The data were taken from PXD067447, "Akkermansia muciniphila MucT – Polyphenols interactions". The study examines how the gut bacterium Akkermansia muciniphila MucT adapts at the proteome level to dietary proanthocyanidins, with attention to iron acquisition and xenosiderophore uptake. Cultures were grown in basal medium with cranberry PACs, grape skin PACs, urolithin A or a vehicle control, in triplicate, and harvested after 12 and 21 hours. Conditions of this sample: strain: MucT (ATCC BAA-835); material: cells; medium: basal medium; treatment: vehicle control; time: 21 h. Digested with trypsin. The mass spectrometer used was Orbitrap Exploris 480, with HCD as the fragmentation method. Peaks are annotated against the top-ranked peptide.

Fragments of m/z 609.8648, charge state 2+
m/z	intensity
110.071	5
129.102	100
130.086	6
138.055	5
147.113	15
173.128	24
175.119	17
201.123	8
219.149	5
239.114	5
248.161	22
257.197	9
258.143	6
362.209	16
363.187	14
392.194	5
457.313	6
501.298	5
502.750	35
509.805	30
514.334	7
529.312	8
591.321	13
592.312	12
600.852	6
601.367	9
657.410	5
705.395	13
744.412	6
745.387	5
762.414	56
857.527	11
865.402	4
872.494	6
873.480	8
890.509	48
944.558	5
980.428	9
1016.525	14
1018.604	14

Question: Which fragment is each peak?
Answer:
y1 +K 147.11
y6 705.40
y7 +G 762.41
y8 +K 890.51
y9 +K 1018.60
y9 2+ 509.81
b2 +SL 201.12
b4 +KK 457.31
b5 +G 514.33
b8 +PFV 857.53
b9 +S 944.56
y1-H2O 129.10
y1-NH3 130.09
y2-NH3 258.14
y7-NH3 745.39
y8-H2O 872.49
y8-NH3 873.48
y9-NH3 2+ 501.30
a2 173.13
internal KK 257.20

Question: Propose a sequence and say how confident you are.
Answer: SLKKGPFVSQK (0.99)

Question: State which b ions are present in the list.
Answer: b2, b4, b5, b8 and b9.

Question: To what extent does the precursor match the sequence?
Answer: The computed m/z is 609.8639; the error is therefore +1.5 ppm.